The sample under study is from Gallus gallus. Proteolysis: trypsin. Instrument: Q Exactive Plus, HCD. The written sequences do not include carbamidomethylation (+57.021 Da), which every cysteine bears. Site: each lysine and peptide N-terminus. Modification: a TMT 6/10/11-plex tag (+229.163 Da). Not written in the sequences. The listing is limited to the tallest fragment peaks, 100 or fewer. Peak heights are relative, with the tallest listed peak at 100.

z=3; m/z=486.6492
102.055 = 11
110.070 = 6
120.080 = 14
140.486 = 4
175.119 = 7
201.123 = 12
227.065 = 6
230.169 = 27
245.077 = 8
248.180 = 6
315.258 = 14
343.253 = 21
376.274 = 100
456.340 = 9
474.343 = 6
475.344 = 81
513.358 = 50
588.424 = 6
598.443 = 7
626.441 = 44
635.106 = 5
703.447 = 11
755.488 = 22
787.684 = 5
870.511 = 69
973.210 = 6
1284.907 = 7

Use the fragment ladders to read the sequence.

The precursor is at m/z 486.6492, its charge is 3+, and its neutral mass is 1456.926 Da.

y series | from C-terminus | start H2O + H+ (19.018):
y1 376.274: +357.256 = K(+229.16)
y2 475.344: +99.070 = V
y3 588.424: +113.080 = L/I
y4 703.447: +115.023 = D
From the last y ion to the whole peptide (MH+): 754.49 = a gap of unknown composition

Series: b; read from: N-terminus; start: a proton (1.007):
b1 343.253: +342.246 = L/I with the terminal +229.16
b2 456.340: +113.087 = L/I
b3 513.358: +57.018 = G
b4 626.441: +113.083 = L/I
b5 755.488: +129.047 = E
b6 870.511: +115.023 = D
Step from the final b ion to the whole peptide (MH+ - H2O): 569.41 = a gap of unknown composition

IIGLEDLVK matches; calculated mass 1456.927 Da. The ladders do not distinguish L from I.

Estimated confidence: near certain, 99%
Peaks accounted for: 376.274 y1, 475.344 y2, 588.424 y3, 703.447 y4, 343.253 b1, 456.340 b2, 513.358 b3, 626.441 b4, 755.488 b5, 870.511 b6, 315.258 a1, 598.443 a4, 227.065 int ED-H2O, 245.077 int ED, 102.055 imm E, 230.169 cleaved tag